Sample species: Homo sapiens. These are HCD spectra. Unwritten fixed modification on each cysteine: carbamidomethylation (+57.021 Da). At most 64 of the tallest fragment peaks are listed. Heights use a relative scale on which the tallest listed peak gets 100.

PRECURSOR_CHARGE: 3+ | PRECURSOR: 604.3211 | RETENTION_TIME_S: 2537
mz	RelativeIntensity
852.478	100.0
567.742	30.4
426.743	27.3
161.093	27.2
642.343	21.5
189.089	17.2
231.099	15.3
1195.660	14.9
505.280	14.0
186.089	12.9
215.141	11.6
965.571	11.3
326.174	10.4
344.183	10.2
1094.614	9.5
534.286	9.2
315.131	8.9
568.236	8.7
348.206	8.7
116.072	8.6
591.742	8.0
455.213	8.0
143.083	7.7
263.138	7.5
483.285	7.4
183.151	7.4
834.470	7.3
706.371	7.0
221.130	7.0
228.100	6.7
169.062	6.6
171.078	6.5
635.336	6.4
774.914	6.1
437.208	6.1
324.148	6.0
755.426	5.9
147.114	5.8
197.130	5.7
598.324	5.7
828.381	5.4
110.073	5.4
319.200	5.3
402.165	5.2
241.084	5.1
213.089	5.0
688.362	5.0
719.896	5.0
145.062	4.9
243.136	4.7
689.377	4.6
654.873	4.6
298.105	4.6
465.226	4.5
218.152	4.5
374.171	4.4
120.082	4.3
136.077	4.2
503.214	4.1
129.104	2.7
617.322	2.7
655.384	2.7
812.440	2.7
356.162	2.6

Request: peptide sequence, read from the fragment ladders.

The neutral mass of the precursor (m/z 604.3211, 3+) is 1809.941 Da.

We read the y series from the C-terminus, starting from water plus a proton (19.018):
y1 147.114: +128.096 = K
y2 218.152: +71.038 = A
y3 319.200: +101.048 = T
y4 505.280: +186.080 = W
y5 642.343: +137.063 = H
y6 755.426: +113.083 = L/I
y7 852.478: +97.052 = P
y8 965.571: +113.093 = L/I
y9 1094.614: +129.043 = E
y10 1195.660: +101.046 = T
From the last y ion to the intact peptide (MH+): 615.29 = a stretch that the mass alone does not identify

b series, reading in from the N-terminus, initial value a proton (1.007):
b2 189.089: +188.082 = a gap that could be G + M, or S + T
b4 374.171: +185.082 = a gap that could be A + N, or G + Q
b5 503.214: +129.043 = E

Across the two ladders, b 503.214 to the complement of y 1195.660: 113.08 = L/I

These steps get as far as [gap 188.082][gap 185.082]ELTELPLHWTAK, leaving the gaps open. L = Leu or Ile.

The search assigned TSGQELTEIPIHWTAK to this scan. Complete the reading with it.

188.082 = TS (calculated 188.080)
185.082 = GQ (calculated 185.080)
Peptide mass: 1809.926 Da (calculated).

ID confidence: 99%
Ions assigned: 110.073 (immonium H), 129.104 (y1-H2O), 145.062 (internal SG), 147.114 (y1), 161.093 (a2), 171.078 (b2-H2O), 186.089 (internal GQ), 189.089 (b2), 197.130 (internal LT-H2O), 213.089 (internal TE-H2O), 215.141 (internal LT), 218.152 (y2), 228.100 (b3-H2O), 231.099 (internal TE), 243.136 (internal EL), 315.131 (internal GQE), 319.200 (y3), 324.148 (internal HW), 326.174 (internal ELT-H2O), 344.183 (internal ELT), 348.206 (internal PIH), 356.162 (b4-H2O), 374.171 (b4), 402.165 (internal SGQE), 426.743 (y7++), 483.285 (y8++), 503.214 (b5), 505.280 (y4), 534.286 (internal PIHW), 598.324 (y10++), 635.336 (internal PIHWT), 642.343 (y5), 654.873 (y11++), 706.371 (internal PIHWTA), 755.426 (y6), 774.914 (y13-NH3++), 828.381 (b8-H2O), 834.470 (y7-H2O), 852.478 (y7), 965.571 (y8), 1094.614 (y9), 1195.660 (y10)